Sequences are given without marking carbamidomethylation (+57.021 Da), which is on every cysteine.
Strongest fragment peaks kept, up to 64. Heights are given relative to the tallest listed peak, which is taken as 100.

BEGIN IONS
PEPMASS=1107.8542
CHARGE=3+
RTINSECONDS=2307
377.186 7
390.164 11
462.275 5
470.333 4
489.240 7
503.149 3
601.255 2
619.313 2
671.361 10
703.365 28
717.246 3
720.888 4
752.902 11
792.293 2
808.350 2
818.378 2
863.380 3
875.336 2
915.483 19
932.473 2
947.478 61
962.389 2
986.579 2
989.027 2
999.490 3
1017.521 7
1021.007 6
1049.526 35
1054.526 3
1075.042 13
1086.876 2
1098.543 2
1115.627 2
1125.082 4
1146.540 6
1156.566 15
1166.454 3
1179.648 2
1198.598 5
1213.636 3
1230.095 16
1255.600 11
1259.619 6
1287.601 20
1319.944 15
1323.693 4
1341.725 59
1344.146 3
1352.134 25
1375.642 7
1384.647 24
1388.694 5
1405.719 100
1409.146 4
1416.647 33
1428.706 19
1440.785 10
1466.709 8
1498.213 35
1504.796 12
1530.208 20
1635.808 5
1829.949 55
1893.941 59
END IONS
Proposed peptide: YVGGIEEDM[Oxidation]VDGFPYEVPEEYRNM[Oxidation]PLLK, 0.90
Mods: oxidation on M9 and oxidation on M24 | Elemental formula: C149H221N33O49S2 | Precursor mass error: +4.5 ppm | Bonds covered: 13 of 27 | Stretches of unproven order: Y1-V2, V10-D11, P14-E16, P18-M24, P25-K28
Fragment matches: y11 (1405.719) | y15++ (947.478) | y11-CH4SO (1341.725) | y15 (1893.941) | y15-CH4SO (1829.949) | y26-CH4SO++ (1498.213) | y17++ (1049.526) | y23++ (1416.647) | y11++ (703.365) | y22++ (1352.134) | y23-CH4SO++ (1384.647) | y26++ (1530.208) | y21++ (1287.601) | y15-CH4SO++ (915.483) | y20++ (1230.095) | y19++ (1156.566) | y12 (1504.796) | y21-CH4SO++ (1255.600) | y12++ (752.902) | y12-CH4SO (1440.785) | y11-CH4SO++ (671.361) | int(PYEV) (489.240) | b4 (377.186) | y17-CH4SO++ (1017.521) | y16++ (1021.007) | y11-NH3 (1388.694) | y4 (470.333) | b8 (863.380) | y9-CH4SO (1115.627) | y8-CH4SO (986.579) | b6 (619.313)

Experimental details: Sample organism: Arabidopsis thaliana. Sample conditions: strain: Col-0; time: 2.5 weeks growth; medium: soil, 16 hour photoperiod. The protease used was trypsin. The spectra were recorded on Q Exactive.